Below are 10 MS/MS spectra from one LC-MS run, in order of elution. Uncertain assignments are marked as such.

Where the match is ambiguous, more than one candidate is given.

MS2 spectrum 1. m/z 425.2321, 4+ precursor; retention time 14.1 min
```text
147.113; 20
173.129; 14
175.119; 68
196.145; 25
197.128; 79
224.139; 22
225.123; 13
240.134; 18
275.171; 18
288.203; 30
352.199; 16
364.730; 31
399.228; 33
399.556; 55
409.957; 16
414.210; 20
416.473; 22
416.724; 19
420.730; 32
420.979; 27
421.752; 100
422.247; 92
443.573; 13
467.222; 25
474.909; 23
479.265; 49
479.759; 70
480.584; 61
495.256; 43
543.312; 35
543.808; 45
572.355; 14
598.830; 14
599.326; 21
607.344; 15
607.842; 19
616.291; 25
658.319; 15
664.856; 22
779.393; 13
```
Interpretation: QLQNQKDN[+0.9840]RGNIIR
Est. probability: 0.45
Other candidates: QLQN[+0.9840]QKDNRGNIIR (prob. 0.35); QLQNQ[+0.9840]KDNRGNIIR (prob. 0.10)
Too few site-determining ions to place the modification firmly.
Fragment ions (top candidate):
```text
147.113; 20 n/a
173.129; 14 n/a
175.119; 68 y1
196.145; 25 n/a
197.128; 79 n/a
224.139; 22 b2-18
225.123; 13 b2-17
240.134; 18 n/a
275.171; 18 n/a
288.203; 30 y2
352.199; 16 b3-18
364.730; 31 y6^2+
399.228; 33 n/a
399.556; 55 n/a
409.957; 16 n/a
414.210; 20 n/a
416.473; 22 n/a
416.724; 19 n/a
420.730; 32 prec-18^4+
420.979; 27 prec-17^4+
421.752; 100 n/a
422.247; 92 y7^2+
443.573; 13 y11^3+
467.222; 25 b4-17
474.909; 23 n/a
479.265; 49 n/a
479.759; 70 y8^2+
480.584; 61 n/a
495.256; 43 n/a
543.312; 35 n/a
543.808; 45 y9^2+
572.355; 14 y5
598.830; 14 y10-18^2+
599.326; 21 y10-17^2+
607.344; 15 n/a
607.842; 19 y10^2+
616.291; 25 n/a
658.319; 15 n/a
664.856; 22 y11^2+
779.393; 13 n/a
```

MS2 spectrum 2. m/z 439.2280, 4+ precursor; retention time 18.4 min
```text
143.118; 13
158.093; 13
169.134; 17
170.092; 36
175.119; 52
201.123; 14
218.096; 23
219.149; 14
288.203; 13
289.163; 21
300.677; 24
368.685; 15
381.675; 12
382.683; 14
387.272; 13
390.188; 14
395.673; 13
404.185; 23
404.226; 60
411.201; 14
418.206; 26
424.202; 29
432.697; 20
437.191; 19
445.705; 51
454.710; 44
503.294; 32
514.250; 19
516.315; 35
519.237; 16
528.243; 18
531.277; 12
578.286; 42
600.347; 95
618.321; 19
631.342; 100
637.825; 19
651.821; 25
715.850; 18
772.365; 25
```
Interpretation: [+43.0058]-HFRGEHTFVPVTQR
Est. probability: 0.55
Other candidates: other (prob. 0.45)
Fragment ions:
```text
143.118; 13 n/a
158.093; 13 y1-17
169.134; 17 n/a
170.092; 36 n/a
175.119; 52 y1
201.123; 14 int. VT
218.096; 23 n/a
219.149; 14 n/a
288.203; 13 n/a
289.163; 21 n/a
300.677; 24 y5^2+
368.685; 15 n/a
381.675; 12 n/a
382.683; 14 n/a
387.272; 13 n/a
390.188; 14 n/a
395.673; 13 b6-17^2+
404.185; 23 b6^2+
404.226; 60 y3
411.201; 14 n/a
418.206; 26 n/a
424.202; 29 n/a
432.697; 20 n/a
437.191; 19 n/a
445.705; 51 b7-18^2+
454.710; 44 b7^2+
503.294; 32 y4
514.250; 19 n/a
516.315; 35 n/a
519.237; 16 b8-18^2+
528.243; 18 b8^2+
531.277; 12 n/a
578.286; 42 n/a
600.347; 95 y5
618.321; 19 n/a
631.342; 100 n/a
637.825; 19 n/a
651.821; 25 n/a
715.850; 18 n/a
772.365; 25 n/a
```

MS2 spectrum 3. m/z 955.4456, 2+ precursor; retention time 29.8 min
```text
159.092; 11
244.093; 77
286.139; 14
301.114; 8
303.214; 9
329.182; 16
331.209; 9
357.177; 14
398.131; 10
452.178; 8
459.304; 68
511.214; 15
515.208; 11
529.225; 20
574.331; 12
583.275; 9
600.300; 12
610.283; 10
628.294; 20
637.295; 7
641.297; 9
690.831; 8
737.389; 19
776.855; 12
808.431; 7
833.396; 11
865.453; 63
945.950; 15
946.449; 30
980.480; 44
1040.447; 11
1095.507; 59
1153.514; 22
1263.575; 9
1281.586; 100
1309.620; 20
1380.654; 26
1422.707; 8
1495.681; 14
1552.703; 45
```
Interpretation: GGEIGDVWDDGAYDGVRK isolated at M+1
Est. probability: 0.99
Other candidates: none found
Matched intensity: 81%
Cleavages seen: 13 of 17
Protein's organism: Arabidopsis thaliana
Fragment ions:
```text
159.092; 11 imm(W)
244.093; 77 b3
286.139; 14 int. IGD
301.114; 8 n/a
303.214; 9 y2
329.182; 16 a4
331.209; 9 n/a
357.177; 14 b4
398.131; 10 n/a
452.178; 8 n/a
459.304; 68 y4
511.214; 15 b6-18
515.208; 11 n/a
529.225; 20 b6
574.331; 12 y5
583.275; 9 n/a
600.300; 12 a7
610.283; 10 b7-18
628.294; 20 b7
637.295; 7 n/a
641.297; 9 y11^2+
690.831; 8 y12^2+
737.389; 19 y6
776.855; 12 y14^2+
808.431; 7 y7
833.396; 11 y15^2+
865.453; 63 y8
945.950; 15 n/a
946.449; 30 n/a
980.480; 44 y9
1040.447; 11 n/a
1095.507; 59 y10
1153.514; 22 n/a
1263.575; 9 y11-18
1281.586; 100 y11
1309.620; 20 n/a
1380.654; 26 y12
1422.707; 8 n/a
1495.681; 14 y13
1552.703; 45 y14
```

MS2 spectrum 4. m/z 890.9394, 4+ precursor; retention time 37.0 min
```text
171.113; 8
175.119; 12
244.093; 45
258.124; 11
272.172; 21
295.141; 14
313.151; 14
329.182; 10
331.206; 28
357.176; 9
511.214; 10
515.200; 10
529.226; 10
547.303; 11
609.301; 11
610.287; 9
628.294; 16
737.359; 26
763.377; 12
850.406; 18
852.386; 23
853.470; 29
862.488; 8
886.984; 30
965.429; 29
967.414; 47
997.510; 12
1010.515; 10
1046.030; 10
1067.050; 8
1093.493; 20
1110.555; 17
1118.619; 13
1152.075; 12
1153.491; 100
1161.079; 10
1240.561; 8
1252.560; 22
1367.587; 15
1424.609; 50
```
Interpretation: AWPTN[+0.9840]PGPTTATMTC[+57.0215]TVPSKLNN[+0.9840]GITGAM[+15.9949]LKPSK
Est. probability: 0.35
Other candidates: AWPTNPGPTTATMTC[+57.0215]TVPSKLNN[+0.9840]GITGAM[+15.9949]LKPSK isolated at M+1 (prob. 0.10); other (prob. 0.55)
Either deamidation, or the instrument picked a heavier isotope.
Fragment ions (top candidate):
```text
171.113; 8 n/a
175.119; 12 n/a
244.093; 45 n/a
258.124; 11 b2
272.172; 21 n/a
295.141; 14 n/a
313.151; 14 n/a
329.182; 10 n/a
331.206; 28 n/a
357.176; 9 n/a
511.214; 10 n/a
515.200; 10 n/a
529.226; 10 n/a
547.303; 11 n/a
609.301; 11 n/a
610.287; 9 n/a
628.294; 16 n/a
737.359; 26 n/a
763.377; 12 n/a
850.406; 18 n/a
852.386; 23 n/a
853.470; 29 n/a
862.488; 8 n/a
886.984; 30 y17^2+
965.429; 29 n/a
967.414; 47 n/a
997.510; 12 y29^3+
1010.515; 10 n/a
1046.030; 10 n/a
1067.050; 8 y20^2+
1093.493; 20 n/a
1110.555; 17 n/a
1118.619; 13 y11
1152.075; 12 n/a
1153.491; 100 n/a
1161.079; 10 n/a
1240.561; 8 n/a
1252.560; 22 n/a
1367.587; 15 n/a
1424.609; 50 n/a
```

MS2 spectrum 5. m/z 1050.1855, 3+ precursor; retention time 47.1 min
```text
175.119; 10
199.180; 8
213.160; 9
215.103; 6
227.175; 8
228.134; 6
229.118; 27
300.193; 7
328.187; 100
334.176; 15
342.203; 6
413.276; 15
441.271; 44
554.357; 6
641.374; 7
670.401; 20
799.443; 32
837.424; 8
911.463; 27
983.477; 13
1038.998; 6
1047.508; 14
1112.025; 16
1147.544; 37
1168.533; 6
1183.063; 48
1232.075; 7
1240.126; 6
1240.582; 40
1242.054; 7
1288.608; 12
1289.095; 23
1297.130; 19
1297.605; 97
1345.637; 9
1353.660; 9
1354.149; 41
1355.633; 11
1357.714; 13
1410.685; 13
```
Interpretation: IDVLINN[+0.9840]AAEQYESSTIEEIDEPRLER isolated at M+1
Est. probability: 0.85
Other candidates: other (prob. 0.15)
Matched intensity: 82%
Cleavages seen: 14 of 26
Fragment ions:
```text
175.119; 10 y1
199.180; 8 int. LI-28
213.160; 9 int. VL
215.103; 6 int. DV
227.175; 8 int. LI
228.134; 6 int. IN
229.118; 27 b2
300.193; 7 a3
328.187; 100 b3
334.176; 15 n/a
342.203; 6 n/a
413.276; 15 a4
441.271; 44 b4
554.357; 6 b5
641.374; 7 n/a
670.401; 20 y5
799.443; 32 y6
837.424; 8 y14^2+
911.463; 27 n/a
983.477; 13 y16^2+
1038.998; 6 y17-17^2+
1047.508; 14 y17^2+
1112.025; 16 y18^2+
1147.544; 37 y19^2+
1168.533; 6 n/a
1183.063; 48 y20^2+
1232.075; 7 y21-17^2+
1240.126; 6 n/a
1240.582; 40 y21^2+
1242.054; 7 n/a
1288.608; 12 n/a
1289.095; 23 y22-17^2+
1297.130; 19 n/a
1297.605; 97 y22^2+
1345.637; 9 n/a
1353.660; 9 n/a
1354.149; 41 y23^2+
1355.633; 11 n/a
1357.714; 13 n/a
1410.685; 13 y24^2+
```

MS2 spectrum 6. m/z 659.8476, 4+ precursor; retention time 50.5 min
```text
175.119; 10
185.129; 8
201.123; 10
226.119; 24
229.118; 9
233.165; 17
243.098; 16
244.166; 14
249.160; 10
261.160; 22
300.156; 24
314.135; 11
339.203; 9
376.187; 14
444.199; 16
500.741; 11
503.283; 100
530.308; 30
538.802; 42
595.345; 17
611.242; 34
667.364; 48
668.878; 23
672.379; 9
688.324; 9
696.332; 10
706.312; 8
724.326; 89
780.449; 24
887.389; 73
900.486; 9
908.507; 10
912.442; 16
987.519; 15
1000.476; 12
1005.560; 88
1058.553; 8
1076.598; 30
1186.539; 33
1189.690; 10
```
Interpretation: HATGDEIYLADLFLAPQIHGAINR isolated at M+1
Est. probability: 0.90
Other candidates: none found
Matched intensity: 88%
Cleavages seen: 14 of 23
Fragment ions:
```text
175.119; 10 y1
185.129; 8 int. LA
201.123; 10 int. DL-28
226.119; 24 int. PQ
229.118; 9 int. DL
233.165; 17 int. LF-28
243.098; 16 n/a
244.166; 14 n/a
249.160; 10 n/a
261.160; 22 int. LF
300.156; 24 int. LAD
314.135; 11 n/a
339.203; 9 int. PQI
376.187; 14 int. DLF
444.199; 16 b8^2+
500.741; 11 b9^2+
503.283; 100 y9^2+
530.308; 30 y5
538.802; 42 y10^2+
595.345; 17 y11^2+
611.242; 34 b6
667.364; 48 y6
668.878; 23 y12^2+
672.379; 9 n/a
688.324; 9 n/a
696.332; 10 a7
706.312; 8 b7-18
724.326; 89 b7
780.449; 24 y7
887.389; 73 b8
900.486; 9 n/a
908.507; 10 y8
912.442; 16 n/a
987.519; 15 n/a
1000.476; 12 b9
1005.560; 88 y9
1058.553; 8 n/a
1076.598; 30 y10
1186.539; 33 b11
1189.690; 10 y11
```

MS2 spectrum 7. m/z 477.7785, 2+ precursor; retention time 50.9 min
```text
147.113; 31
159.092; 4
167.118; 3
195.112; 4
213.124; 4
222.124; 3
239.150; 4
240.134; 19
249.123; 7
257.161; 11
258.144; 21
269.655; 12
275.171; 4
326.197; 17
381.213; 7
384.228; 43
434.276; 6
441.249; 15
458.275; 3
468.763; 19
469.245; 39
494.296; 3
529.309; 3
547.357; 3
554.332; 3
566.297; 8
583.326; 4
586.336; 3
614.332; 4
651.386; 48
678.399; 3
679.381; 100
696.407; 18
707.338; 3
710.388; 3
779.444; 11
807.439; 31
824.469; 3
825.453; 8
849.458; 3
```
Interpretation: none found

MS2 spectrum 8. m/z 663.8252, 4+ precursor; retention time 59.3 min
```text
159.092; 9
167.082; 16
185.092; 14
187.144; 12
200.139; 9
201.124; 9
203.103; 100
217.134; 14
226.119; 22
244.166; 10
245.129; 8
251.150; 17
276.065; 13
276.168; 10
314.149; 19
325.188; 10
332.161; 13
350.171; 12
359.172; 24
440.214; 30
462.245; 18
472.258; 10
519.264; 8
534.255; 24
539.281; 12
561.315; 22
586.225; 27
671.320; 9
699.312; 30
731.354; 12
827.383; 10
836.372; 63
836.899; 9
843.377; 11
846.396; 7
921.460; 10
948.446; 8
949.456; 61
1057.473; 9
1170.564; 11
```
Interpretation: HLPNVC[+57.0215]DIPQVDVC[+57.0215]PFNIPSFPS
Est. probability: 0.90
Other candidates: none found
Matched intensity: 75%
Cleavages seen: 8 of 22
Fragment ions:
```text
159.092; 9 n/a
167.082; 16 n/a
185.092; 14 y2-18
187.144; 12 n/a
200.139; 9 n/a
201.124; 9 n/a
203.103; 100 y2
217.134; 14 int. PF-28
226.119; 22 int. PQ
244.166; 10 n/a
245.129; 8 int. PF
251.150; 17 b2
276.065; 13 int. C[+57.0215]D
276.168; 10 n/a
314.149; 19 n/a
325.188; 10 int. LPN
332.161; 13 y3-18
350.171; 12 y3
359.172; 24 int. PFN
440.214; 30 int. PQVD
462.245; 18 b4
472.258; 10 int. PFNI
519.264; 8 n/a
534.255; 24 y5
539.281; 12 int. PQVDV
561.315; 22 b5
586.225; 27 int. PNVC[+57.0215]D
671.320; 9 n/a
699.312; 30 int. PNVC[+57.0215]DI
731.354; 12 n/a
827.383; 10 n/a
836.372; 63 b7
836.899; 9 n/a
843.377; 11 n/a
846.396; 7 n/a
921.460; 10 a8
948.446; 8 n/a
949.456; 61 b8
1057.473; 9 n/a
1170.564; 11 n/a
```

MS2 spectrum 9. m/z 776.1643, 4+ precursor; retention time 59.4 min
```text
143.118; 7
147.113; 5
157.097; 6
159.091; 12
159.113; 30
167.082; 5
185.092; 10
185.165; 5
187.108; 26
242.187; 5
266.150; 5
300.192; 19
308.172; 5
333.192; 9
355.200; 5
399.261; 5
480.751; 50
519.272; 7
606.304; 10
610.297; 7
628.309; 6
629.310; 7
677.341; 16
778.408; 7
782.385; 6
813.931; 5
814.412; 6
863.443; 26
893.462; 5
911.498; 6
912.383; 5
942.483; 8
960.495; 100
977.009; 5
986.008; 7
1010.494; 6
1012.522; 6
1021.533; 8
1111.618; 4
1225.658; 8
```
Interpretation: SVIVDFIHSLNSKDVASSAAVPSVASWWK isolated at M+1
Est. probability: 0.99
Other candidates: none found
Matched intensity: 86%
Cleavages seen: 16 of 28
Protein's organism: Arabidopsis thaliana
Fragment ions:
```text
143.118; 7 n/a
147.113; 5 y1
157.097; 6 int. PS-28
159.091; 12 imm(W)
159.113; 30 a2
167.082; 5 int. PS-18
185.092; 10 int. PS
185.165; 5 n/a
187.108; 26 b2
242.187; 5 n/a
266.150; 5 n/a
300.192; 19 b3
308.172; 5 n/a
333.192; 9 y2
355.200; 5 int. AVPS
399.261; 5 b4
480.751; 50 y8^2+
519.272; 7 y3
606.304; 10 y4
610.297; 7 n/a
628.309; 6 int. PSVASW
629.310; 7 int. PSVASW isotope
677.341; 16 y5
778.408; 7 b14^2+
782.385; 6 n/a
813.931; 5 n/a
814.412; 6 n/a
863.443; 26 y7
893.462; 5 n/a
911.498; 6 b8
912.383; 5 n/a
942.483; 8 y8-18
960.495; 100 y8
977.009; 5 b19-18^2+
986.008; 7 b19^2+
1010.494; 6 n/a
1012.522; 6 b20-18^2+
1021.533; 8 b20^2+
1111.618; 4 b10
1225.658; 8 b11
```

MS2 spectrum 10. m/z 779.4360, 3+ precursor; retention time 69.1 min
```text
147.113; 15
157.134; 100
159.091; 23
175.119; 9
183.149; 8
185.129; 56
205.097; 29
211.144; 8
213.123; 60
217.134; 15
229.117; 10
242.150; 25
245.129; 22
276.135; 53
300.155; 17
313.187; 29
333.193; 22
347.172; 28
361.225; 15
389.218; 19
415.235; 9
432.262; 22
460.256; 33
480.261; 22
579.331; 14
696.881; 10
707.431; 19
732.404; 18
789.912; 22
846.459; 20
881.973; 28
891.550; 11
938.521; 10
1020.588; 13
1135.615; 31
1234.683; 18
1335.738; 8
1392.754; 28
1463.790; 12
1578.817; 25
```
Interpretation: AIFGAIAIDAGTVDEAIKVFWK isolated at M+1
Est. probability: 0.99
Other candidates: none found
Matched intensity: 83%
Cleavages seen: 18 of 21
Fragment ions:
```text
147.113; 15 y1
157.134; 100 a2
159.091; 23 imm(W)
175.119; 9 n/a
183.149; 8 n/a
185.129; 56 b2
205.097; 29 int. FG
211.144; 8 n/a
213.123; 60 n/a
217.134; 15 n/a
229.117; 10 int. ID
242.150; 25 int. GAI
245.129; 22 n/a
276.135; 53 int. FGA
300.155; 17 int. AID
313.187; 29 int. GAIA
333.193; 22 y2
347.172; 28 n/a
361.225; 15 a4
389.218; 19 b4
415.235; 9 n/a
432.262; 22 a5
460.256; 33 b5
480.261; 22 y3
579.331; 14 y4
696.881; 10 y12^2+
707.431; 19 y5
732.404; 18 y13^2+
789.912; 22 y14^2+
846.459; 20 y15^2+
881.973; 28 y16^2+
891.550; 11 y7
938.521; 10 y17^2+
1020.588; 13 y8
1135.615; 31 y9
1234.683; 18 y10
1335.738; 8 y11
1392.754; 28 y12
1463.790; 12 y13
1578.817; 25 y14
```

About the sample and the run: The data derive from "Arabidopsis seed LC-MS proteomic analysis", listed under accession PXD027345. The sample was prepared from Arabidopsis thaliana. Experimental condition: strain: Columbia-0; material: germinating seeds; genotype: wild type; extract: total protein, chloroform/methanol precipitation, tryptic digest. Enzyme: trypsin. Acquired on Q Exactive HF with HCD.